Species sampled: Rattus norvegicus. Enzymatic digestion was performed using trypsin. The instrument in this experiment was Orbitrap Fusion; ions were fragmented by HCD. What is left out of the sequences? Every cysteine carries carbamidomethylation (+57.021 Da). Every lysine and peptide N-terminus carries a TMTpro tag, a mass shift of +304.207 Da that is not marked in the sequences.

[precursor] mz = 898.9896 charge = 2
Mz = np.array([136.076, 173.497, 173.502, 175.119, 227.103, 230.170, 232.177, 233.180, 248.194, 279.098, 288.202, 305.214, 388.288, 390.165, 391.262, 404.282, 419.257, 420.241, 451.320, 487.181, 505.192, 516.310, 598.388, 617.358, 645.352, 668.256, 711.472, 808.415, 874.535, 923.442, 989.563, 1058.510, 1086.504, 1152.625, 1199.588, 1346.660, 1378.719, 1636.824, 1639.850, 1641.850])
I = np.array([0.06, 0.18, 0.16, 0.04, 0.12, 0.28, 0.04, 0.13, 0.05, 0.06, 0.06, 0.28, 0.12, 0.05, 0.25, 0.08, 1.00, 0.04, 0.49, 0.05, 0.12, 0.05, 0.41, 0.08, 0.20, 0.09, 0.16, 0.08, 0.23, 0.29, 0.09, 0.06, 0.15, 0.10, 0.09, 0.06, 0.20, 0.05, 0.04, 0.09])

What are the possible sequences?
{"NPEYDYLFK": 0.99}

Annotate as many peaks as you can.
419.257 is b1, 451.320 is y1, 598.388 is y2, 923.442 is b5, 305.214 is cleaved tag, 391.262 is a1, 874.535 is y4, 1378.719 is y8, 645.352 is b3, 711.472 is y3, 1086.504 is b6, 505.192 is internal-PEYD, 227.103 is internal-PE, 1152.625 is y6, 1199.588 is b7, 989.563 is y5, 668.256 is internal-PEYDY, 617.358 is a3, 808.415 is b4, 136.076 is imm Y, 279.098 is internal-YD, 1058.510 is a6, 1346.660 is b8, 390.165 is internal-PEY, 516.310 is b2